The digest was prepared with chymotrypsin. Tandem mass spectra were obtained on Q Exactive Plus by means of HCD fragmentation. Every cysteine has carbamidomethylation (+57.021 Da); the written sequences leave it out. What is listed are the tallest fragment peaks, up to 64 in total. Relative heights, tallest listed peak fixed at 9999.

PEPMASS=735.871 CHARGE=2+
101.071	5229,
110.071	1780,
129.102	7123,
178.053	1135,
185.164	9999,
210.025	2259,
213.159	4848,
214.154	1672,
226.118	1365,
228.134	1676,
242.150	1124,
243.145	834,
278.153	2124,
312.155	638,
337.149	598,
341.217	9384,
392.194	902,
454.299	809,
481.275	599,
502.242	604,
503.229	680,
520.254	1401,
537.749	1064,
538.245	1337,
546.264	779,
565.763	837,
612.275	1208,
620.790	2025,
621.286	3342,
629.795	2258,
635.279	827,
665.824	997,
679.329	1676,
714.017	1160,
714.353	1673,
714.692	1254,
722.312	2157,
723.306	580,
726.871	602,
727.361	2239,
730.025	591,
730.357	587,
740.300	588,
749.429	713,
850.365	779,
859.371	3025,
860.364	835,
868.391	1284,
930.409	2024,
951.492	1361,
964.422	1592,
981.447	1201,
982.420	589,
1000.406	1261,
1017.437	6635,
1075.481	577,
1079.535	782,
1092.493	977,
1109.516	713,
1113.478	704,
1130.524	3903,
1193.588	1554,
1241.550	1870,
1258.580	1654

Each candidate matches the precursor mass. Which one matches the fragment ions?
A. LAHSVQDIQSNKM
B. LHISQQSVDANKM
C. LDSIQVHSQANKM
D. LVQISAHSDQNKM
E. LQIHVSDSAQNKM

It is D, LVQISAHSDQNKM.

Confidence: high
Labelled peaks: 278.153 = y2+ | 392.194 = y3+ | 520.254 = y4+ | 635.279 = y5+ | 722.312 = y6+ | 859.371 = y7+ | 930.409 = y8+ | 1017.437 = y9+ | 1130.524 = y10+ | 565.763 = y10++ | 1258.580 = y11+ | 629.795 = y11++ | 679.329 = y12++ | 213.159 = b2+ | 341.217 = b3+ | 454.299 = b4+ | 749.429 = b7+ | 951.492 = b9+ | 1193.588 = b11+ | 502.242 = y4-H2O+ | 503.229 = y4-NH3+ | 1000.406 = y9-NH3+ | 1241.550 = y11-NH3+ | 620.790 = y11-H2O++ | 621.286 = y11-NH3++ | 185.164 = a2+ | 726.871 = parent-H2O++ | 727.361 = parent-NH3++ | 214.154 = internal QI-CO | 228.134 = internal VQ | 242.150 = internal QI | 243.145 = internal NK | 101.071 = imm Q | 110.071 = imm H